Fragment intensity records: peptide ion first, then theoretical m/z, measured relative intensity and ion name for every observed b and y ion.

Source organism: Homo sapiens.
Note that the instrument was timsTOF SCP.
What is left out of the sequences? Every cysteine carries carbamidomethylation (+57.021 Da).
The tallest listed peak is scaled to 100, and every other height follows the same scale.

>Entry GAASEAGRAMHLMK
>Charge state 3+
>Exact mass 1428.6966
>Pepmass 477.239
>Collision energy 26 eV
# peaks
278.153,65 = y(2)
507.770,85 = y(9)^2+
572.292,64 = y(10)^2+
615.808,82 = y(11)^2+
642.303,63 = b(13)^2+
651.326,100 = y(12)^2+
730.374,39 = y(6)
886.475,7 = y(7)

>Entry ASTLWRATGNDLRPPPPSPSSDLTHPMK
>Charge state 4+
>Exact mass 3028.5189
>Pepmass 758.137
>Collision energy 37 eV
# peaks
375.206,46 = y(3)
464.731,88 = y(8)^2+
508.247,100 = y(9)^2+
556.774,94 = y(10)^2+
587.286,58 = b(11)^2+
613.313,25 = y(5)
721.879,55 = b(13)^2+
726.397,52 = y(6)
770.405,83 = b(14)^2+
818.931,68 = b(15)^2+
841.424,59 = y(7)
928.456,32 = y(8)
944.495,68 = b(9)
959.500,31 = b(18)^2+
1015.488,59 = y(9)
1072.034,6 = y(20)^2+
1112.541,14 = y(10)
1152.572,31 = b(22)^2+
1173.565,32 = b(11)
1199.573,24 = y(11)

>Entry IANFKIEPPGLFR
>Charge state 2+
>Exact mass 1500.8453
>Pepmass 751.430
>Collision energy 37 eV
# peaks
299.171,72 = b(3)
435.271,40 = y(3)
446.240,17 = b(4)
574.335,31 = b(5)
589.346,78 = y(5)
686.398,69 = y(6)
687.419,31 = b(6)
815.441,100 = y(7)
816.461,67 = b(7)
928.525,48 = y(8)
1010.567,39 = b(9)
1056.620,26 = y(9)